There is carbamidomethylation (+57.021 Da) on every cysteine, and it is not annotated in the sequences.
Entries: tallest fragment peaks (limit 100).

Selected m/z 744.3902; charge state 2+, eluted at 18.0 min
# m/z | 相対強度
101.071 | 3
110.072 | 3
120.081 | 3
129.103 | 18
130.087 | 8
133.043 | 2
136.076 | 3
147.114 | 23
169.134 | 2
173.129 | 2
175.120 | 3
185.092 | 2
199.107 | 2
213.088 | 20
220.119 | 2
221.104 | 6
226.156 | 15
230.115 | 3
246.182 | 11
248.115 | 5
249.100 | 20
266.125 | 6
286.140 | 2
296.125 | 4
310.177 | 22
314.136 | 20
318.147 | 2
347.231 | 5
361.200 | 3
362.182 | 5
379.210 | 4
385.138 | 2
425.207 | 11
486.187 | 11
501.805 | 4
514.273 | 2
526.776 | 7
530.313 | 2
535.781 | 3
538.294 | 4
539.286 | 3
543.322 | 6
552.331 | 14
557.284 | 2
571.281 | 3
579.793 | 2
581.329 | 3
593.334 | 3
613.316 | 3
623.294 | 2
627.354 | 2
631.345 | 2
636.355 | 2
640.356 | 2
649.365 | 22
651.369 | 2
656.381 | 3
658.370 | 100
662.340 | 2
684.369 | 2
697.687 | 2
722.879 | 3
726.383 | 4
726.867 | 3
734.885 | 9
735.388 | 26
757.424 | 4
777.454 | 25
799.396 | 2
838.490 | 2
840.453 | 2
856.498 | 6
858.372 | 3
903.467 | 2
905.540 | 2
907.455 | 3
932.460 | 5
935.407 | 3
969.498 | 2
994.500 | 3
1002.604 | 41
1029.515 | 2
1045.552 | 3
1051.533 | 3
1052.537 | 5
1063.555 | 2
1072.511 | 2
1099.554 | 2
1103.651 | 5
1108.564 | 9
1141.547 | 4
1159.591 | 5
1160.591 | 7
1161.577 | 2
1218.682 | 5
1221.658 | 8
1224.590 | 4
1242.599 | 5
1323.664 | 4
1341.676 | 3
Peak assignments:
imm. F: 120.08
y1-H2O: 129.10
y1-NH3: 130.09
y1: 147.11
int. DP-CO: 185.09
int. TP: 199.11
int. DP: 213.09
int. PK: 226.16
y2: 246.18
int. PDT-H2O: 296.13
int. PDT: 314.14
y3: 347.23
b4: 385.14
b5: 486.19
y9++: 501.81
int. PDTPK: 539.29
y10-H2O++: 543.32
y10++: 552.33
b11++: 571.28
y5: 581.33
int. PVSFTV: 631.35
y12-H2O++: 649.37
int. PKPVSF: 656.38
y12++: 658.37
b13-H2O++: 662.34
parent-H2O++: 735.39
y7: 777.45
y8: 905.54
b9: 907.46
b10: 994.50
y9: 1002.60
y10: 1103.65
b11: 1141.55
y11: 1218.68
b12-H2O: 1224.59
b12: 1242.60
b13-H2O: 1323.66
b13: 1341.68
Putative peptide: GDPDTPKPVSFTVK
How sure: 0.99
PTMs: none
Monoisotopic mass: 1486.7668 Da
Matched intensity: 63%
Backbone bonds with an ion: 11 of 13
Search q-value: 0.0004
Cleavage: one end was not made by the enzyme

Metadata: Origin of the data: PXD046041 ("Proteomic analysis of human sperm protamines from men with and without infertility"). Source species: Homo sapiens. Hypotonic sperm lysis, reduction/alkylation, HCl acid extraction and TCA precipitation of protamines; SDS-PAGE protamine 1/2 bands digested with trypsin, chymotrypsin or elastase; nanoLC C18 30 min gradient, Orbitrap Fusion Lumos data-dependent MS/MS. Experimental condition: material: sperm; extract: acid-extracted protamines, gel bands of protamine 1 and 2. Peptides were produced with trypsin as the protease. Source instrument: Orbitrap Fusion Lumos.